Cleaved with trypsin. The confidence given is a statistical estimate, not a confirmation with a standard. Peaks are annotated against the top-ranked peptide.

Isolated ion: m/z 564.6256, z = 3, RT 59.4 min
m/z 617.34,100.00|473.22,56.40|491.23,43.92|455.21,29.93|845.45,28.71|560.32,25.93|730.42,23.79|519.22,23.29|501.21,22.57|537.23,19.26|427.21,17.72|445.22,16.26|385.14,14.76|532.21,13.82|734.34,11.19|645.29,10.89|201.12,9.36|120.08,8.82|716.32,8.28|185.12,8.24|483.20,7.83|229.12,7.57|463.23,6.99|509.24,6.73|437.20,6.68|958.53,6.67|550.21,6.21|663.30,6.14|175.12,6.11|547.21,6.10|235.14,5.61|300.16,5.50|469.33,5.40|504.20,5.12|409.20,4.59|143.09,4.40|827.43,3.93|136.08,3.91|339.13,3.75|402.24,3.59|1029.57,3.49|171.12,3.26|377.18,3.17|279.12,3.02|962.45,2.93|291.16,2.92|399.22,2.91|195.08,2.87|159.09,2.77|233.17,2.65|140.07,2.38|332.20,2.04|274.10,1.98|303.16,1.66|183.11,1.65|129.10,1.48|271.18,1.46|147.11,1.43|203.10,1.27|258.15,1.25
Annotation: imm. F 120.08, y1 175.12, internal-LD-CO 201.12, a2 203.10, internal-LD 229.12, y2-NH3 271.18, internal-TGD 274.10, internal-ALD 300.16, internal-FLA 332.20, b5-H2O 532.21, b5 550.21, y5 560.32, y6 617.34, b6-H2O 645.29, b6 663.30, b7-H2O 716.32, y7 730.42, b7 734.34, y8-H2O 827.43, y8 845.45, y9 958.53, b9 962.45, y10 1029.57
Peptide: ETGDFLALDLGGTNLR
Conf.: 0.99
Modified residues: none; Formula: C73H118N20O26; Monoisotopic mass: 1690.8526 Da; Precursor mass error: +1.4 ppm; Matched intensity: 45%; Bonds covered: 8 of 15; Precursor neutral mass: 1690.855 Da